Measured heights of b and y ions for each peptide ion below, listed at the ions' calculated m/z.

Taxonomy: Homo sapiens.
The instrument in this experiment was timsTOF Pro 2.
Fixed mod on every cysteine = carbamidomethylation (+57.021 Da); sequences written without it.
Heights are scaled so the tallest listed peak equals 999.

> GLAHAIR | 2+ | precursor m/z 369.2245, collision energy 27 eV
288.203|97 [y2]
359.240|999 [y3]
496.299|283 [y4]
567.336|345 [y5]
680.420|75 [y6]

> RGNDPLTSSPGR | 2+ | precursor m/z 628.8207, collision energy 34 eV
329.193|999 [y3]
416.225|967 [y4]
928.448|322 [b9]
929.469|822 [y9]
1082.522|725 [b11]
1100.533|951 [y11]

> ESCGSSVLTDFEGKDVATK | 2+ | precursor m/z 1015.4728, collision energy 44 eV
319.198|550 [y3]
377.113|440 [b3]
418.266|101 [y4]
434.134|275 [b4]
521.166|220 [b5]
533.293|999 [y5]
608.198|137 [b6]
661.388|220 [y6]
707.266|220 [b7]
718.409|92 [y7]
820.351|211 [b8]
847.452|211 [y8]
994.520|92 [y9]
1109.547|101 [y10]
1210.595|513 [y11]
1323.679|614 [y12]
1422.747|137 [y13]
1509.780|431 [y14]

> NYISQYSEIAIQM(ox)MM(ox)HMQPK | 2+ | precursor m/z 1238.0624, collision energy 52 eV
372.224|999 [y3]
391.198|363 [b3]
606.288|636 [b5]
769.352|333 [b6]
1098.510|363 [b9]
1169.547|605 [b10]
1193.493|424 [y9]
1306.578|696 [y10]
1377.615|636 [y11]
1619.741|303 [y13]

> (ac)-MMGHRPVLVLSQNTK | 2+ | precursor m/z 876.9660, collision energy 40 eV
499.179|244 [b4]
577.294|999 [y5]
655.280|317 [b5]
690.378|353 [y6]
789.446|500 [y7]
851.401|329 [b7]
964.486|463 [b8]
1063.554|475 [b9]
1176.638|767 [b10]
1254.753|414 [y11]
1263.670|353 [b11]
1505.772|256 [b13]

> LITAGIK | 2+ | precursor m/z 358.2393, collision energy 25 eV
227.175|519 [b2]
388.255|999 [y4]
456.282|864 [b5]
489.303|845 [y5]
602.387|230 [y6]